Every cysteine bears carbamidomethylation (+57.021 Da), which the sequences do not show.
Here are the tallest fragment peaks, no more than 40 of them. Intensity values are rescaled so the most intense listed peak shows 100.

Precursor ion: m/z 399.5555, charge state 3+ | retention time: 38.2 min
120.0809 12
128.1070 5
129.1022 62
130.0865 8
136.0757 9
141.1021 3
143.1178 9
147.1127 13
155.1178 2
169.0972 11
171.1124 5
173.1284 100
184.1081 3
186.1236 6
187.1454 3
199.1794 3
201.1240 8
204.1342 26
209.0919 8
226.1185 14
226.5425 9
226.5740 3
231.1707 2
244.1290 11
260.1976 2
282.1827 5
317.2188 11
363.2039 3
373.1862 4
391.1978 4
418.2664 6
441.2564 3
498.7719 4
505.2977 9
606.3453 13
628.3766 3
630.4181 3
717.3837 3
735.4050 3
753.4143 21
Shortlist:
- SIDKFTSTLGK	0.99
PTMs: none; Formula: C53H89N13O18; Theoretical neutral mass: 1195.6449 Da; Explained intensity: 77%; Bond coverage: 9 of 10; Protein match: Small-conductance mechanosensitive channel (Ferpe_1522, H9UDJ7); Protein's organism: Fervidobacterium pennivorans
Annotation: 120.0809 -> imm(F), 129.1022 -> y_1-H2O, 130.0865 -> y_1-NH3, 143.1178 -> internal LG-CO, 147.1127 -> y_1, 171.1124 -> internal LG, 173.1284 -> a_2, 186.1236 -> y_2-H2O, 201.1240 -> b_2, 204.1342 -> y_2, 244.1290 -> internal DK, 317.2188 -> y_3, 391.1978 -> internal DKF, 418.2664 -> y_4, 441.2564 -> y_8++, 498.7719 -> y_9++, 505.2977 -> y_5, 606.3453 -> y_6, 735.4050 -> y_7-H2O, 753.4143 -> y_7

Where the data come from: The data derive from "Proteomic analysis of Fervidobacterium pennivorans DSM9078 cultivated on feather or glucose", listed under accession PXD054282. The sample analysed here came from Fervidobacterium pennivorans DSM 9078. Digestion: trypsin. The instrument was Orbitrap Exploris 480.